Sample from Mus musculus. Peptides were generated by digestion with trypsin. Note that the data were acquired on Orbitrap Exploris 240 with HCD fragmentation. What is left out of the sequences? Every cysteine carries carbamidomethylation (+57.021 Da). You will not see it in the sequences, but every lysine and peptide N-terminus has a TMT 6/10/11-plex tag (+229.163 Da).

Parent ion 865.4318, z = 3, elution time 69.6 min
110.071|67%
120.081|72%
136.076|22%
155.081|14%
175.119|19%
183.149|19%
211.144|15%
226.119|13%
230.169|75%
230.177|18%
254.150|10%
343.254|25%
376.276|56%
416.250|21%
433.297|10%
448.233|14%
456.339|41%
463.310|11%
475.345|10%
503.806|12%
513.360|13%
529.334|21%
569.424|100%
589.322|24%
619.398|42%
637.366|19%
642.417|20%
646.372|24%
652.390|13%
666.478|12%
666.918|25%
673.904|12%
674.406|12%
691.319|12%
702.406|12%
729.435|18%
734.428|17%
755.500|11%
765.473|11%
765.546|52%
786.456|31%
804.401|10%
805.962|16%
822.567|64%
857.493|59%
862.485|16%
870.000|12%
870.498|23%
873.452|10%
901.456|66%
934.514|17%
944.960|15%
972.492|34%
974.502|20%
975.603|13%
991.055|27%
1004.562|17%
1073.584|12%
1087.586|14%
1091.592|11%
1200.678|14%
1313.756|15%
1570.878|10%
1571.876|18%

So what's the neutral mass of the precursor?
M = (m/z − 1.00728) × 3 = 2593.274 Da.

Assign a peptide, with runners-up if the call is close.
LVATDGAFSMDGDIAPLQDICR
Match probability: 99%

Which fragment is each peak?
| m/z | ion |
|---|---|
| 120.081 | imm F |
| 175.119 | y1 |
| 230.169 | cleaved tag |
| 343.254 | b1 |
| 448.233 | y3 |
| 513.360 | b3 |
| 691.319 | y5 |
| 729.435 | b5 |
| 786.456 | b6 |
| 804.401 | y6 |
| 857.493 | b7 |
| 901.456 | y7 |
| 972.492 | y8 |
| 1004.562 | b8 |
| 1073.584 | b9-18 |
| 1091.592 | b9 |

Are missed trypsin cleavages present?
No, none.

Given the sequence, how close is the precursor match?
The deviation from the calculated m/z of 865.4312 is +0.6 ppm.

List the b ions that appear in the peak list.
b1, b3, b5, b6, b7, b8 and b9.